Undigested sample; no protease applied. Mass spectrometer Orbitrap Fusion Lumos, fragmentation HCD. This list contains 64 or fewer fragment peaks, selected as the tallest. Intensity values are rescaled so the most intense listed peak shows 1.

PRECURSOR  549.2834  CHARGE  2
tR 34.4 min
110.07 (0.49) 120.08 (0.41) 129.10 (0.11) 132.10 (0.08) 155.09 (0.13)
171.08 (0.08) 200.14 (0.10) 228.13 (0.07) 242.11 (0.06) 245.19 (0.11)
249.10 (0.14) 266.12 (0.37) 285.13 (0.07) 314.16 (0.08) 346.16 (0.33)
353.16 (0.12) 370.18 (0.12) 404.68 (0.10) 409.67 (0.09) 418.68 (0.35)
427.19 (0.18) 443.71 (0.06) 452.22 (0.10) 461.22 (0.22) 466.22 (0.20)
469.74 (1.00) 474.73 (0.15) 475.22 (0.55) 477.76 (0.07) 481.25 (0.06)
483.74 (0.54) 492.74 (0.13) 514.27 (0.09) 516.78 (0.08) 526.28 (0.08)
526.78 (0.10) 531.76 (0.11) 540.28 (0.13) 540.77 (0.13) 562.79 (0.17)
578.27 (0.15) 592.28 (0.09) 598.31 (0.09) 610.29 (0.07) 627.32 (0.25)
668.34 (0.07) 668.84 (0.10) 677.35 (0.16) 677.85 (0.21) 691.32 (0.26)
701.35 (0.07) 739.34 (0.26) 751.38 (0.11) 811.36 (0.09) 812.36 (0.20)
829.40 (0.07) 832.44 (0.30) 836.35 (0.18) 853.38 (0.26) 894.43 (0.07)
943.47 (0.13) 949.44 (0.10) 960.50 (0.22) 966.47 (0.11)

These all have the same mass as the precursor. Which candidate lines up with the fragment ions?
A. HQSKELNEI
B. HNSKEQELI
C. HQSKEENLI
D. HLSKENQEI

C
Totals of matched b and y ions: 9 for A, 7 for B, 14 for C and 4 for D.

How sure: 99%
Peak assignments:
475.22  b8-NH3²⁺
483.74  b8²⁺
110.07  imm(H)
266.12  b2
418.68  b7-NH3²⁺
832.44  y7
853.38  b7
739.34  b6
960.50  y8
427.19  b7²⁺
836.35  b7-NH3
474.73  b8-H2O²⁺
249.10  b2-NH3
540.28  parent-H2O²⁺
540.77  parent-NH3²⁺
943.47  y8-NH3
353.16  b3
370.18  b6²⁺
245.19  y2
966.47  b8
200.14  int NL-CO
949.44  b8-NH3
592.28  b5-H2O
132.10  y1
228.13  int NL
610.29  b5
481.25  b4